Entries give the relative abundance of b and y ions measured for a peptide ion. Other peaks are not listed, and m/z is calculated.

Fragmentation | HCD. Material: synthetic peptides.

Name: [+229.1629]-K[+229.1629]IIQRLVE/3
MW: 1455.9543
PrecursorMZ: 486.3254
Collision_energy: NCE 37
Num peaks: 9
148.060 36 y1
247.129 23 y2
294.218 52 b1(2+)
350.760 68 b2(2+)
407.302 100 b3(2+)
471.331 80 b4(2+)
644.373 18 y5
757.457 32 y6
870.541 39 y7

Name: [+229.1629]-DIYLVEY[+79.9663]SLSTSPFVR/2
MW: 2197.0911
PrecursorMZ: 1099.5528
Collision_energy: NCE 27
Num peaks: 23
175.119 55 y1
274.187 10 y2
345.197 65 b1
458.281 96 b2
518.309 66 y4
605.341 41 y5
621.345 83 b3
706.388 15 y6
734.429 100 b4
793.420 37 y7
833.497 76 b5
906.504 15 y8
962.540 44 b6
993.536 28 y9
1205.569 20 b7
1236.566 37 y10
1292.601 10 b8
1365.609 46 y11
1405.685 12 b9
1464.677 50 y12
1577.761 24 y13
1740.824 37 y14
1853.908 15 y15

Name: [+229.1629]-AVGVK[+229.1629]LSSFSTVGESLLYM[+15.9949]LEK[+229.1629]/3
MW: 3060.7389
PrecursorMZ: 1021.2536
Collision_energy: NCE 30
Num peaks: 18
376.276 62 y1
505.318 25 y2
618.402 25 y3
674.424 25 b9(2+)
717.940 12 b10(2+)
768.464 50 b11(2+)
817.998 62 b12(2+)
911.030 50 b14(2+)
928.501 50 y5
954.546 62 b15(2+)
1011.088 62 b16(2+)
1041.585 25 y6
1067.630 100 b17(2+)
1149.161 38 b18(2+)
1222.679 12 b19(2+)
1241.701 12 y8
1343.743 12 b21(2+)
1427.765 25 y10

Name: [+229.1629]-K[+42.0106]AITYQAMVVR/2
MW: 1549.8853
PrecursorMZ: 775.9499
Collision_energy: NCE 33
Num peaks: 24
175.119 67 y1
274.187 9 y2
373.256 3 y3
400.276 100 b1
424.758 4 b5(2+)
471.313 59 b2
488.787 30 b6(2+)
504.296 5 y4
524.305 57 b7(2+)
575.333 8 y5
584.397 46 b3
589.826 3 b8(2+)
685.445 37 b4
703.392 11 y6
848.508 20 b5
866.455 15 y7
967.503 35 y8
976.567 19 b6
1047.604 24 b7
1080.587 25 y9
1151.624 61 y10
1178.644 17 b8
1277.713 10 b9
1376.781 11 b10

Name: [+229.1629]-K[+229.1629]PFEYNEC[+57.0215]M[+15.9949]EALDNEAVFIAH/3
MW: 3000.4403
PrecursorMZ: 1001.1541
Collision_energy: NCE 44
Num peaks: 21
156.077 100 y1
227.114 42 y2
294.218 8 b1(2+)
340.198 6 y3
342.744 1 b2(2+)
416.278 6 b3(2+)
480.800 21 b4(2+)
487.266 5 y4
562.331 11 b5(2+)
587.428 46 b1
619.353 18 b6(2+)
683.874 21 b7(2+)
763.889 17 b8(2+)
831.549 3 b3
837.407 3 b9(2+)
901.928 5 b10(2+)
937.447 2 b11(2+)
960.592 7 b4
1123.655 2 b5
1237.698 3 b6
1366.741 3 b7

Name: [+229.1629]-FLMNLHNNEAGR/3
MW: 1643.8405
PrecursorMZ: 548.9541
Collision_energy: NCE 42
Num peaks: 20
175.119 35 y1
232.140 11 y2
303.178 46 y3
377.239 72 b1
399.186 19 y7(2+)
432.220 15 y4
455.728 1 y8(2+)
490.323 100 b2
493.278 3 b6(2+)
546.263 31 y5
550.300 4 b7(2+)
607.321 2 b8(2+)
621.363 69 b3
660.306 68 y6
735.406 91 b4
797.365 22 y7
848.490 17 b5
910.449 3 y8
1024.492 3 y9
1155.532 1 y10

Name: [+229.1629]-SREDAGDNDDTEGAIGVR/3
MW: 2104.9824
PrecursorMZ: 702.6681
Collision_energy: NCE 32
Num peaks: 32
175.119 17 y1
237.155 2 b2(2+)
274.187 1 y2
301.677 3 b3(2+)
331.209 8 y3
359.190 65 b4(2+)
394.709 4 b5(2+)
423.219 3 b6(2+)
444.293 5 y4
480.733 100 b7(2+)
515.330 3 y5
537.754 8 b8(2+)
572.352 28 y6
595.268 51 b9(2+)
652.781 65 b10(2+)
701.394 14 y7
717.373 3 b4
767.826 18 b12(2+)
796.337 15 b13(2+)
802.442 34 y8
831.856 24 b14(2+)
888.398 7 b15(2+)
916.908 14 b16(2+)
917.469 28 y9
960.458 3 b7
966.443 7 b17(2+)
1032.496 5 y10
1146.539 28 y11
1261.566 1 y12
1304.555 1 b10
1318.587 2 y13
1389.624 13 y14

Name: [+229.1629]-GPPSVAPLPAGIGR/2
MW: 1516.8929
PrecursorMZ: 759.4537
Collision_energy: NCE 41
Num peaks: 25
175.119 41 y1
232.140 12 y2
287.192 100 b1
342.214 2 y7(2+)
345.224 5 y3
384.244 22 b2
402.246 15 y4
473.283 4 y5
481.297 2 b3
568.329 48 b4
570.336 46 y6
616.362 7 y13(2+)
667.398 48 b5
683.420 5 y7
738.435 67 b6
780.473 59 y8
835.488 7 b7
851.510 32 y9
948.572 16 b8
950.578 12 y10
1037.610 15 y11
1116.661 3 b10
1134.663 29 y12
1173.683 2 b11
1231.716 18 y13

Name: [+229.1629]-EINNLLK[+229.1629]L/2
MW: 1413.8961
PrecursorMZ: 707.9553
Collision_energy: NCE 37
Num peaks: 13
359.213 100 b1
472.297 32 b2
489.360 76 y2
586.340 47 b3
602.444 45 y3
642.408 97 b7(2+)
700.383 42 b4
715.528 15 y4
813.467 65 b5
829.571 21 y5
926.551 42 b6
943.614 43 y6
1056.698 29 y7